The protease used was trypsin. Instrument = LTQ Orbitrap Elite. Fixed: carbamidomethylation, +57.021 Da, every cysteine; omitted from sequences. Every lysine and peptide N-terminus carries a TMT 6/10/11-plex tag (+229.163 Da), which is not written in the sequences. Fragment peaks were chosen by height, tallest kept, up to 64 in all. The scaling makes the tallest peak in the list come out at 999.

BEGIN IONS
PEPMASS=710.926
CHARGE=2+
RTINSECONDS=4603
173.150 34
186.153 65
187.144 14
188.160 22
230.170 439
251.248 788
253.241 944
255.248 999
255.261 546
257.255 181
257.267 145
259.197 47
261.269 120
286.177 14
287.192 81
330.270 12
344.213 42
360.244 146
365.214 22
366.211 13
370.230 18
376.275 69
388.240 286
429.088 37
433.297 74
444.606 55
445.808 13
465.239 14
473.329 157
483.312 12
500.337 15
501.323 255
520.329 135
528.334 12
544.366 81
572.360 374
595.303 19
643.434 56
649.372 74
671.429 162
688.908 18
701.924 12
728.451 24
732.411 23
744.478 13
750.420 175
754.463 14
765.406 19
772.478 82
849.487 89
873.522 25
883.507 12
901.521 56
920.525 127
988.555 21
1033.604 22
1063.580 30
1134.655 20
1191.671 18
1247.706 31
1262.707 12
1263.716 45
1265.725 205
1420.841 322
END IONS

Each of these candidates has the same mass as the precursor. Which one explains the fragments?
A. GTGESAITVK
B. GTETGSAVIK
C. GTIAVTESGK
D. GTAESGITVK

C, i.e. GTIAVTESGK. The b and y ions that match come to 5 for A, 5 for B, 17 for C and 5 for D.

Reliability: 99%
Peaks accounted for: 376.275: y1, 433.297: y2, 520.329: y3, 649.372: y4, 750.420: y5, 849.487: y6, 920.525: y7, 1033.604: y8, 1134.655: y9, 287.192: b1, 388.240: b2, 501.323: b3, 572.360: b4, 671.429: b5, 772.478: b6, 901.521: b7, 988.555: b8, 732.411: y5-H2O, 370.230: b2-H2O, 483.312: b3-H2O, 754.463: b6-H2O, 883.507: b7-H2O, 259.197: a1, 360.244: a2, 473.329: a3, 544.366: a4, 643.434: a5, 744.478: a6, 873.522: a7, 701.924: p-H2O^2, 1420.841: p, 286.177: int. TIA, 230.170: cleaved tag